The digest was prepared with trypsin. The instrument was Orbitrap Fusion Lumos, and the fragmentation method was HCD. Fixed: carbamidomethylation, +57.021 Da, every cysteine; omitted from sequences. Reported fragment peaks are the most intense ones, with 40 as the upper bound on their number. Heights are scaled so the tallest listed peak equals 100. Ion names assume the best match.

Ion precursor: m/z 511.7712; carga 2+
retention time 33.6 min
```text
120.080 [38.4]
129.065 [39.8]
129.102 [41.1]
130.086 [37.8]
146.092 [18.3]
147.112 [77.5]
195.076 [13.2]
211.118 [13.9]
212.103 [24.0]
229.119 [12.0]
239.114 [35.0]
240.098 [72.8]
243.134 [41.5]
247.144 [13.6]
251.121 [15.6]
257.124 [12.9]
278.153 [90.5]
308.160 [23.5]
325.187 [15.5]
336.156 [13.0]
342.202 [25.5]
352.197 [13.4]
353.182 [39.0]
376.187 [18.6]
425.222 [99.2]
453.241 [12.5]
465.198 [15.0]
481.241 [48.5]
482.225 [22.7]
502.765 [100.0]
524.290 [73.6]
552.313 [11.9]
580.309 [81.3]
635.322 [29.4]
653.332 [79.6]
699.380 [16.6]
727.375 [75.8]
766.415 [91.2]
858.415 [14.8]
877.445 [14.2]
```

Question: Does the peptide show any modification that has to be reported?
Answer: No, nothing to report.

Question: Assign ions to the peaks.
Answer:
  120.080 imm. F
  129.102 y1-18
  130.086 y1-17
  147.112 y1
  229.119 int EV
  239.114 b2-18
  240.098 b2-17
  243.134 int LE
  247.144 int VF
  257.124 b2
  278.153 y2
  342.202 int LEV
  352.197 b3-18
  353.182 b3-17
  376.187 int EVF
  425.222 y3
  481.241 b4-18
  482.225 b4-17
  502.765 parent-18^2
  524.290 y4
  580.309 b5-18
  635.322 y5-18
  653.332 y5
  727.375 b6-18
  766.415 y6
  858.415 b7-18
  877.445 y7-17

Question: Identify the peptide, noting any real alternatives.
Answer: QQLEVFMK - confident, 99%